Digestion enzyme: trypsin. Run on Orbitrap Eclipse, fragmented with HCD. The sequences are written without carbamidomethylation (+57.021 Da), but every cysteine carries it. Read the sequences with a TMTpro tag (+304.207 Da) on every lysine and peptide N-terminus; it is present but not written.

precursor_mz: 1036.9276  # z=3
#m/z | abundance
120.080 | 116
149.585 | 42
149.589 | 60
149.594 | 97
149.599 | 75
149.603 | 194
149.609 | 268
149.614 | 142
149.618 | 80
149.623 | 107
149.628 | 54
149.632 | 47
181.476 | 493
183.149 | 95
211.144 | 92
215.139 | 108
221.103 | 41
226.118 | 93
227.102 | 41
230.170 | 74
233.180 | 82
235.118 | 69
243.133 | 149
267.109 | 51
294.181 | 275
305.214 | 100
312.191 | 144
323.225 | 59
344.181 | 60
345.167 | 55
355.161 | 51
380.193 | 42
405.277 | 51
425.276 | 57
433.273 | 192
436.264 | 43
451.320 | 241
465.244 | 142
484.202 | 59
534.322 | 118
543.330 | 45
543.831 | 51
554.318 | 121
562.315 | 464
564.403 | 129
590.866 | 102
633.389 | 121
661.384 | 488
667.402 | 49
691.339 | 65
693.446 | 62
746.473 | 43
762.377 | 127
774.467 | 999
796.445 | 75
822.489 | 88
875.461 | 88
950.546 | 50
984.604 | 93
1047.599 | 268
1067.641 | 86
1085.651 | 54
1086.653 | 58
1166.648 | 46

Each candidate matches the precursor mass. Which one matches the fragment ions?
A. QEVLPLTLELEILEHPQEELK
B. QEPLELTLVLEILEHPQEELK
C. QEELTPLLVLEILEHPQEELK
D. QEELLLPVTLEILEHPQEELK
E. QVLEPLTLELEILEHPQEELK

Option A: QEVLPLTLELEILEHPQEELK. Series b and y, matched ions: 12 for A, 8 for B, 8 for C, 8 for D and 10 for E.

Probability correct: 99%
Annotated peaks: 774.467 b4 | 661.384 b3 | 562.315 b2 | 294.181 internal PLT-H2O | 1047.599 y6 | 451.320 y1 | 433.273 b1 | 243.133 internal LE | 312.191 internal PLT | 564.403 y2 | 554.318 internal PLTLE | 633.389 a3 | 534.322 a2 | 215.139 internal LT | 305.214 whole tag | 183.149 internal LP-CO | 984.604 b6 | 226.118 internal PQ | 211.144 internal LP | 822.489 y4 | 1067.641 b7-H2O | 235.118 internal HP | 693.446 y3 | 344.181 internal TLE | 484.202 internal PQEE | 1086.653 b7 M+1 | 425.276 internal LPLT | 1085.651 b7 | 355.161 internal PQE | 267.109 internal EH | 405.277 a1 | 950.546 y5 | 667.402 internal PLTLEL | 1166.648 y7-H2O | 746.473 a4 | 380.193 internal LEH